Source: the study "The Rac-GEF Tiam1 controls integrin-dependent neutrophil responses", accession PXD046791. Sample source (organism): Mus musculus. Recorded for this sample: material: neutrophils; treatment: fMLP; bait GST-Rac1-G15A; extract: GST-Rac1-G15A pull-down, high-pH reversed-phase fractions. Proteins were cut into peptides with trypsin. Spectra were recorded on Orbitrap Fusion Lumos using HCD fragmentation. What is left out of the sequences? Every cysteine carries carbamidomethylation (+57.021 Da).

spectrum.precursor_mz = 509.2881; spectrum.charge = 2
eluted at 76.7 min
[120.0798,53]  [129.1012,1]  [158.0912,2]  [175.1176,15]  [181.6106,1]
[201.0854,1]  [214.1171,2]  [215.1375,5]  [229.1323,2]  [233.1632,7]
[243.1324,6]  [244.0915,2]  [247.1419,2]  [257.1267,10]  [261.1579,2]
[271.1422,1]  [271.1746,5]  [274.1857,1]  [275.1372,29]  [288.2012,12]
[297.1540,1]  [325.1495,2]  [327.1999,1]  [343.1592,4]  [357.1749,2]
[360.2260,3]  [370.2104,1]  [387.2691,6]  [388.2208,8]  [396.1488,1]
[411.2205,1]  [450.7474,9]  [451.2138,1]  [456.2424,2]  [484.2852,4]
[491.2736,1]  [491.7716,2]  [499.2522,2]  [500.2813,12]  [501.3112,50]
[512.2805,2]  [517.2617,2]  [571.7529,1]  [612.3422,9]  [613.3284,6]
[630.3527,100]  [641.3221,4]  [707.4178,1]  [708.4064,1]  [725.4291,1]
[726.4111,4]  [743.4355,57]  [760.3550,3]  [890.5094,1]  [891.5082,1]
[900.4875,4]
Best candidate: (fo)-VFLENVIR (favoured)
Peaks accounted for:
175.1176 y1
288.2012 y2
387.2691 y3
501.3112 y4
630.3527 y5
743.4355 y6
890.5094 y7
275.1372 b2
388.2208 b3
517.2617 b4
158.0912 y1-NH3
271.1746 y2-NH3
484.2852 y4-NH3
612.3422 y5-H2O
613.3284 y5-NH3
725.4291 y6-H2O
726.4111 y6-NH3
257.1267 b2-H2O
370.2104 b3-H2O
499.2522 b4-H2O
247.1419 a2
360.2260 a3
500.2813 prec-H2O²⁺
214.1171 NV internal
215.1375 LE-CO internal
233.1632 FL-CO internal
243.1324 LE internal
244.0915 EN internal
261.1579 FL internal
325.1495 ENV-H2O internal
327.1999 NVI internal
343.1592 ENV internal
357.1749 LEN internal
456.2424 LENV internal
120.0798 imm(F)